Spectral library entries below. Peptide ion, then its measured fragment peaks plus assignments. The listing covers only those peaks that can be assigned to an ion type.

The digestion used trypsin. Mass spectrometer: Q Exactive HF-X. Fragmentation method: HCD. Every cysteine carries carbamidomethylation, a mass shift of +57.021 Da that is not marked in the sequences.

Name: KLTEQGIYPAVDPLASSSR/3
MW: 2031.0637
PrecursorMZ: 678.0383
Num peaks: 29
136.08 357 Imm-Y
141.10 79 int(PA-CO)
169.10 208 int(PA)
175.12 53 y1
183.15 120 int(PL-CO)
211.15 105 int(PL)
268.17 75 int(PAV)
359.20 412 y7++
383.20 390 int(PAVD)
416.72 45 y8++
436.22 184 y4
507.26 369 y5
515.79 47 b9++
550.30 175 y11++
620.34 147 y6
631.83 57 y12++
657.36 106 b6
717.40 999 y7
770.45 329 b7
832.43 423 y8
905.52 50 a8
915.51 53 b8-H2O
916.49 51 b8-NH3
933.52 484 b8
1002.53 105 y10
1099.59 183 y11
1101.61 216 b10
1200.69 65 b11
1315.71 79 b12
Conf.: 99%

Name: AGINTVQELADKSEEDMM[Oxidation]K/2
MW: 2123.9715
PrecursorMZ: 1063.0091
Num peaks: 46
129.10 77 y1-H2O
147.11 65 y1
216.10 66 int(NT)
228.14 61 int(IN)
230.15 69 y2-CH4SO
242.15 60 b3
294.15 206 y2
356.20 92 b4
361.19 68 y3-CH4SO
425.19 248 y3
439.24 137 b5-H2O
443.23 52 int(NTVQ)
457.25 139 b5
528.32 77 a6
538.31 232 b6-H2O
540.22 146 y4
556.32 110 b6
667.36 52 b7-NH3
669.26 66 y5
684.38 54 b7
796.40 67 b8-NH3
813.42 102 b8
821.35 79 y7-CH4SO
850.91 55 b16++
885.34 166 y7
926.51 64 b9
942.44 88 y16++
949.45 77 y8-CH4SO
997.55 54 b10
1013.44 189 y8
1031.01 999 precursor-CH4SO++
1054.00 176 precursor-H2O++
1054.50 280 precursor-NH3++
1112.58 87 b11
1128.48 116 y9
1135.51 107 y10-CH4SO
1199.51 200 y10
1248.60 65 y11-CH4SO
1312.59 123 y11
1377.64 57 y12-CH4SO
1441.64 121 y12
1505.70 65 y13-CH4SO
1552.68 111 y13-NH3
1569.71 156 y13
1668.76 56 y14
1700.81 86 b16
Conf.: 95%